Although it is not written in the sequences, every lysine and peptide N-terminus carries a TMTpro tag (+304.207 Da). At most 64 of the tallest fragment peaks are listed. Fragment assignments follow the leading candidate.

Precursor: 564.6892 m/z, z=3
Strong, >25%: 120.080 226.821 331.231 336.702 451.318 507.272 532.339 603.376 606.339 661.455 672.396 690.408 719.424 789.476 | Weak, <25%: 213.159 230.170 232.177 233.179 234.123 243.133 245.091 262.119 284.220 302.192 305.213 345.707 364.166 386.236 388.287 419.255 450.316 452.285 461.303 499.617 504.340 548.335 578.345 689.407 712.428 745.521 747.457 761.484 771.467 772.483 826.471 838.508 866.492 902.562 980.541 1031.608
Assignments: 213.159 int VL; 243.133 int LE; 305.213 intact tag; 331.231 y3++; 419.255 b1+; 451.318 y1+; 504.340 a2+; 532.339 b2+; 603.376 b3+; 661.455 y3+; 672.396 b4-H2O+; 690.408 b4+; 761.484 a5+; 771.467 b5-H2O+; 772.483 y4-H2O+; 789.476 b5+; 902.562 b6+; 1031.608 b7+
Candidate: NIASVLEPLK [0.99]
PTMs: only the fixed ones | Elemental formula: C65[13C]14H136N14[15N]4O21 | Backbone bonds with an ion: 8 of 9 | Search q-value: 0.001 | Protein: DNA recombination protein rmuC (Bd0545, Q6MQC9) | Residues: 105-114 | Order taken from the database: P8-L9

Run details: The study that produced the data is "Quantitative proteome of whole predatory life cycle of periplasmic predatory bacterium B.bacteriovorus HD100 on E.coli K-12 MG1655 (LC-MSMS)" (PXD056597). The biological source of the sample is Bdellovibrio bacteriovorus HD100. Sample conditions: strain: HD100 and K-12 MG1655; material: cell pellet; genotype: wild type; medium: Ca/HEPES buffer. The sample was digested using trypsin. MS/MS acquired on Orbitrap Fusion Lumos.